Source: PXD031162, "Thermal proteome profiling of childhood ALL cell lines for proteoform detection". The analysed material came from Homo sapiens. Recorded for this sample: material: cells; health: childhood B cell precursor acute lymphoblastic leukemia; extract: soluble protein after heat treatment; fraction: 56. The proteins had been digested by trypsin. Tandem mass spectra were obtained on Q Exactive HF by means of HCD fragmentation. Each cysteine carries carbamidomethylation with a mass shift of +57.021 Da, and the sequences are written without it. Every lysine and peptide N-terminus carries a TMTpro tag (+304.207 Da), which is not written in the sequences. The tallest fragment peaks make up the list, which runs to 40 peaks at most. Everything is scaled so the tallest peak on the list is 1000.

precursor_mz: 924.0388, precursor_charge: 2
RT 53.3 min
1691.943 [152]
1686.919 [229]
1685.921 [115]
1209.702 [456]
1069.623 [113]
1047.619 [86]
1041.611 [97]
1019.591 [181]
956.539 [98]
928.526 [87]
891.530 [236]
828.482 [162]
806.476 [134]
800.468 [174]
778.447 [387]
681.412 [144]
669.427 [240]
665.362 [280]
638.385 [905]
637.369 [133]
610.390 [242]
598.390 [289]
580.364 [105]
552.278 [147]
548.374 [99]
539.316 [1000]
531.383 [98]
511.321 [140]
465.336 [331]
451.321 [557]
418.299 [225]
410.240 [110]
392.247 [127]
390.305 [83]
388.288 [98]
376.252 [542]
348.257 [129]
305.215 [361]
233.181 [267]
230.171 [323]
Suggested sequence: AYVPALQMAFK
Estimated confidence: 99%
Modified residues: only the fixed ones
Chemical formula: C75[13C]14H141N15[15N]4O20S
Error: -2.3 ppm
Backbone bonds with an ion: 9 of 10
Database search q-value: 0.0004
From protein: DNA-dependent protein kinase catalytic subunit (PRKDC, P78527)
Location: 747-757
Taxon: Homo sapiens
Observed mass: 1846.063 Da
Fragment matches:
451.321  y1+
598.390  y2+
669.427  y3+
800.468  y4+
928.526  y5+
1041.611  y6+
1209.702  y8+
376.252  b1+
539.316  b2+
638.385  b3+
806.476  b5+
1047.619  b7+
348.257  a1+
511.321  a2+
610.390  a3+
410.240  int. PALQ
305.215  tag ion